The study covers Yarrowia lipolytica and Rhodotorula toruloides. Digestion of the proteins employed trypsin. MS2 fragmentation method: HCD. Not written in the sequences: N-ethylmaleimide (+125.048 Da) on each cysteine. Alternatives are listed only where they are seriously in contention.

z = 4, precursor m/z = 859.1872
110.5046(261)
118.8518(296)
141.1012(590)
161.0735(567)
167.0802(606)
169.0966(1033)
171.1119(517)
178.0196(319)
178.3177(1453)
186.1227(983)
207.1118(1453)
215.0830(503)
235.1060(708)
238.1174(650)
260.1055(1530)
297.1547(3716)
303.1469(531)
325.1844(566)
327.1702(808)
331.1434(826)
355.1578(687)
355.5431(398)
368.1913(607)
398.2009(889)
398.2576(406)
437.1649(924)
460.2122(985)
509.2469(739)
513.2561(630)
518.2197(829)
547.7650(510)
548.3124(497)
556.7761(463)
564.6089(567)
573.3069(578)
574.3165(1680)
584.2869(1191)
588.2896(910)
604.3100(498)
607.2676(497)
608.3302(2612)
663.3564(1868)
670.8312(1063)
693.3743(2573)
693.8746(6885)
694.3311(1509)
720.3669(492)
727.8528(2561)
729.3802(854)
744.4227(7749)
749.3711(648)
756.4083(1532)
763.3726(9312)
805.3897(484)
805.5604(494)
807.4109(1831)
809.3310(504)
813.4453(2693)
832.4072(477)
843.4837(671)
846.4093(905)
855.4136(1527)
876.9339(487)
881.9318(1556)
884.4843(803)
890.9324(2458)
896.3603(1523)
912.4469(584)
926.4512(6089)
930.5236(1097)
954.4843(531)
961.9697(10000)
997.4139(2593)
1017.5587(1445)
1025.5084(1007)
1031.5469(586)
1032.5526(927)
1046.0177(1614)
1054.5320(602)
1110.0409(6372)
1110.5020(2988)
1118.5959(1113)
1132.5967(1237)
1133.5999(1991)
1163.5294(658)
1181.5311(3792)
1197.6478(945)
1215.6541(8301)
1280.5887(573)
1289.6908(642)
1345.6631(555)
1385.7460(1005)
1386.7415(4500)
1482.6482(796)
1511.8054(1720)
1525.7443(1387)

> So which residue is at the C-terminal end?
K (lysine).

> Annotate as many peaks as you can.
b19 2+: 961.9697
b14 2+: 763.3726
y12: 1215.6541
y7: 744.4227
b22 2+: 1110.0409
b18 2+: 926.4512
internal-PAQ: 297.1547
y12 2+: 608.3302
b13 2+: 727.8528
b17 2+: 890.9324
y13-H2O 2+: 663.3564
b7: 807.4109
y15: 1511.8054
b21 2+: 1046.0177
b17-H2O 2+: 881.9318
y15 2+: 756.4083
b16 2+: 855.4136
b6: 694.3311
y10: 1017.5587
b14: 1525.7443
y11: 1118.5959
y9: 930.5236
b12 2+: 670.8312
internal-AP: 169.0966
b9: 1025.5084
b4: 460.2122
y12-H2O: 1197.6478
b16-H2O 2+: 846.4093
internal-AQPT: 398.2009
b14 3+: 509.2469
y8: 843.4837
b9 2+: 513.2561
internal-APAQ: 368.1913
internal-AP-CO: 141.1012
internal-PVQ: 325.1844
b27 2+: 1345.6631
b8: 954.4843
b10-H2O 2+: 547.7650
b11-H2O 2+: 604.3100
b10 2+: 556.7761

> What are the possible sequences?
1. RSSEPHIFASLDNAPSAAAPAQPTSSVPVQTATK, 99%

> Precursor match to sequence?
Computed m/z 859.1891, giving -2.2 ppm error.

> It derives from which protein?
TFIID and SAGA subunit (AAT19DRAFT_13475, A0A2T0AEN7, Rhodotorula toruloides), residues 1745 to 1778 (not unique: other genes encoding it, 1).

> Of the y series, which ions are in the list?
y7, y8, y9, y10, y11, y12 and y15.